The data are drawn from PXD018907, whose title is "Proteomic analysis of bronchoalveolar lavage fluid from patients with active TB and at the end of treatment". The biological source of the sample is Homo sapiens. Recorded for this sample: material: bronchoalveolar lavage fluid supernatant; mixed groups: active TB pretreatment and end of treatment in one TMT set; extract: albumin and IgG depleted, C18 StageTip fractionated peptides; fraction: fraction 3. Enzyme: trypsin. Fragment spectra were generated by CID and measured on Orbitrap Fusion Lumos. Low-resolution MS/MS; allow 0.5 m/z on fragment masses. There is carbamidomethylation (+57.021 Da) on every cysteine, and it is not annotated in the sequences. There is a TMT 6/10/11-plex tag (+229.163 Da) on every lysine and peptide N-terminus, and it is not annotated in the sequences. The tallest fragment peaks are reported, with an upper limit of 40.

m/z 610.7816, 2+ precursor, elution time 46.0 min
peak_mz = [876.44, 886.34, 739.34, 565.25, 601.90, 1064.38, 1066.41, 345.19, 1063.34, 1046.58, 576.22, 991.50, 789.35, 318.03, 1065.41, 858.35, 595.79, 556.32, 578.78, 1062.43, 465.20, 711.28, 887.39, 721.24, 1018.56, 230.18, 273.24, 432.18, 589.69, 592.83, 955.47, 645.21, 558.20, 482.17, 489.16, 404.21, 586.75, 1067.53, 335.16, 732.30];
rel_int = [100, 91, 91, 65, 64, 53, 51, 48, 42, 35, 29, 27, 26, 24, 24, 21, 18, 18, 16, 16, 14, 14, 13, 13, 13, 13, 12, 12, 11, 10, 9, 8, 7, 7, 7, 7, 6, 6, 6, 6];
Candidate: DSGSYFCR
Probability: 99%
Alternatives: none found
Mass error: -0.7 ppm
Intensity explained: 60%
Residues the ladder does not order: none
Annotation:
m/z 335.16: y2
m/z 482.17: y3
m/z 645.21: y4
m/z 732.30: y5
m/z 789.35: y6
m/z 876.44: y7
m/z 345.19: b1
m/z 432.18: b2
m/z 489.16: b3
m/z 576.22: b4
m/z 739.34: b5
m/z 886.34: b6
m/z 1046.58: b7
m/z 318.03: y2-NH3
m/z 465.20: y3-NH3
m/z 558.20: b4-H2O
m/z 721.24: b5-H2O
m/z 404.21: a2
m/z 858.35: y7-H2O or a6
m/z 601.90: precursor-H2O++
m/z 887.39: b6 isotope